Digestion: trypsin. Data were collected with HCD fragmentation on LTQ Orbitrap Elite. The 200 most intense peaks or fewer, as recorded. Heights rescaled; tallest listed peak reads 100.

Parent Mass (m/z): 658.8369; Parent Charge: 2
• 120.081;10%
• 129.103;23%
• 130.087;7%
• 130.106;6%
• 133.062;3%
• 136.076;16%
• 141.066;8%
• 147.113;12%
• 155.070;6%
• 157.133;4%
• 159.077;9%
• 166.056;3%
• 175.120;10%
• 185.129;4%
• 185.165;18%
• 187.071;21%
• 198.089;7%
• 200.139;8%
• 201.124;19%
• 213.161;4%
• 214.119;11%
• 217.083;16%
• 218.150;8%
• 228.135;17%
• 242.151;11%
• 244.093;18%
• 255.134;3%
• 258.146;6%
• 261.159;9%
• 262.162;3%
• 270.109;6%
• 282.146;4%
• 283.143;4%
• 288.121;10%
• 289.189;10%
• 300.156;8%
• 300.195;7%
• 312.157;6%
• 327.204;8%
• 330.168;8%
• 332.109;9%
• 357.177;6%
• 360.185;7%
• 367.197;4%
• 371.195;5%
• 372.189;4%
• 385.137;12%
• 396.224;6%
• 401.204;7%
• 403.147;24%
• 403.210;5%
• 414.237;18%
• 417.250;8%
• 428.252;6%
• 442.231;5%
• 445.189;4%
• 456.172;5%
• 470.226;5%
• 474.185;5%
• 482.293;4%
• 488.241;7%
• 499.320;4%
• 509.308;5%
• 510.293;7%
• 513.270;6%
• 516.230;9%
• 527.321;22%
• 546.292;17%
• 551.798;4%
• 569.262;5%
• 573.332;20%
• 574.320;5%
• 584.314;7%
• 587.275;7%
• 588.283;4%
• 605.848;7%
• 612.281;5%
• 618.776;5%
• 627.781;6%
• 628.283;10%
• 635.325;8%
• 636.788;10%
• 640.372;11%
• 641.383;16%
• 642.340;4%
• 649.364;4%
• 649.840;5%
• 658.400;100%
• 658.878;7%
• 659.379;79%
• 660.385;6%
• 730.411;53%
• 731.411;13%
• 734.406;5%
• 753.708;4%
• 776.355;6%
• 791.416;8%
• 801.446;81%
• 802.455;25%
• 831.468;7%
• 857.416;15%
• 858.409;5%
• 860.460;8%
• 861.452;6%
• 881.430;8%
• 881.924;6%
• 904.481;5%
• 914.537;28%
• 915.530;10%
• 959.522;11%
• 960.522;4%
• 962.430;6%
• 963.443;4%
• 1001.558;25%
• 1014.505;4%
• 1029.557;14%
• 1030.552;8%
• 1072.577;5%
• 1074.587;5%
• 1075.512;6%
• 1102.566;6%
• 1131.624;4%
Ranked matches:
  ADTDLAALEQAAK, 99%
Monoisotopic mass: 1315.6620 Da
Precursor mass error: -2.1 ppm
Share of listed intensity explained: 38%
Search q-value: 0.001
Measured neutral mass: 1315.659 Da
Termini: one end was not made by the enzyme
Order not shown by the fragments: A1-D2, A7-L8
Identified fragments: y1-18 129.10, y1-17 130.09, y1-18+i 130.11, y1 147.11, a2 159.08, b2 187.07, y2-18 200.14, y2-17 201.12, y2 218.15, b3-18 270.11, b3 288.12, y3 289.19, DLA internal 300.16, TDL-18 internal 312.16, TDL internal 330.17, DTD internal 332.11, LEQ internal 371.20, b4-18 385.14, TDLA internal 401.20, b4 403.15, y4 417.25, ALEQ internal 442.23, b5 516.23, y5 546.29, b6-18 569.26, b6 587.28, b6+i 588.28, y6-17 642.34, parent-18^2 649.84, y7 730.41, y7+i 731.41, y8 801.45, y8+i 802.46, y9 914.54, y10 1029.56, y10+i 1030.55